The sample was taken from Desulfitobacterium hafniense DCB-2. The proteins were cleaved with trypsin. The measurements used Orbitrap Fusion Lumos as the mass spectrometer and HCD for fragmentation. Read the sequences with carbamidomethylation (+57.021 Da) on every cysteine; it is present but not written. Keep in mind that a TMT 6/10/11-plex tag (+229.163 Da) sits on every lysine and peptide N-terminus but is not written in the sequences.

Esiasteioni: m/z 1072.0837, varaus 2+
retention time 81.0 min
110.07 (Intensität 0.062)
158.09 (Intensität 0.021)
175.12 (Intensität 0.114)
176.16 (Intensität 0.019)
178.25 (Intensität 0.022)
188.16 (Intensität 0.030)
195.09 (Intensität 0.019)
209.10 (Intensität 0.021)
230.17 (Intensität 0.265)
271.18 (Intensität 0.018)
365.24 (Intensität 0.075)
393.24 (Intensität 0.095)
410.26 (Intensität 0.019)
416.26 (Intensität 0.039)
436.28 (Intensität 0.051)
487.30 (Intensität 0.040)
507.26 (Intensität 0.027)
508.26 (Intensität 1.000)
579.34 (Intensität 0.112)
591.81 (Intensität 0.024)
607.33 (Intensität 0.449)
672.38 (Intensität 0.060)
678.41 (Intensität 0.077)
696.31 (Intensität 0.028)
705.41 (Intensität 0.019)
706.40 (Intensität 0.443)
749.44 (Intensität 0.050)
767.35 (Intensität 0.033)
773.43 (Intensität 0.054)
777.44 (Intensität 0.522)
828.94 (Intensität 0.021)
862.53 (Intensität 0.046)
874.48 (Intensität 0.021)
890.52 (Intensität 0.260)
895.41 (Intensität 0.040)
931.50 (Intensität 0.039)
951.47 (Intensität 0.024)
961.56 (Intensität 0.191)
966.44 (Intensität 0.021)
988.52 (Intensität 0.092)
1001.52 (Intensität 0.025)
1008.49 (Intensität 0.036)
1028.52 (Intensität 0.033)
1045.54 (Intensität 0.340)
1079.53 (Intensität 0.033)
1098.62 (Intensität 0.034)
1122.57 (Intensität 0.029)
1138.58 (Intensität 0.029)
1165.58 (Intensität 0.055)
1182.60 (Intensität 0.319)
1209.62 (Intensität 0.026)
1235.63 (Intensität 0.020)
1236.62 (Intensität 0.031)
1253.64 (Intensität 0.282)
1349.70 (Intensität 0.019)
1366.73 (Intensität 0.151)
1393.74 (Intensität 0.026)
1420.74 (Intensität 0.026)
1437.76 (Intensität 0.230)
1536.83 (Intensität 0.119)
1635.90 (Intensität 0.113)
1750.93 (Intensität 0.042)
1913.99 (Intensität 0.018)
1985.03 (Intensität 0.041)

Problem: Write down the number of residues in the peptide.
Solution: The peptide has 20 residues.

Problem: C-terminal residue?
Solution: Arginine [R].

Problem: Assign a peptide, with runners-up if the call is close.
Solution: YDVVALAHGGGTTGQAGALR, probability 0.99

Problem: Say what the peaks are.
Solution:
imm(H)	110.07
y(1)-NH3	158.09
y(1)	175.12
int HG	195.09
int AH	209.10
cleaved tag	230.17
y(2)-NH3	271.18
a(1)	365.24
b(1)	393.24
y(4)	416.26
y(5)	487.30
b(2)	508.26
a(3)	579.34
y(13)^2	591.81
b(3)	607.33
y(7)	672.38
a(4)	678.41
b(4)	706.40
a(5)	749.44
y(8)	773.43
b(5)	777.44
b(15)^2	828.94
a(6)	862.53
y(9)	874.48
b(6)	890.52
y(10)	931.50
b(7)	961.56
y(11)	988.52
y(12)-NH3	1028.52
y(12)	1045.54
b(8)	1098.62
y(13)-NH3	1165.58
y(13)	1182.60
y(14)-H2O	1235.63
y(14)-NH3	1236.62
y(14)	1253.64
y(15)-NH3	1349.70
y(15)	1366.73
y(16)-NH3	1420.74
y(16)	1437.76
y(17)	1536.83
y(18)	1635.90
y(19)	1750.93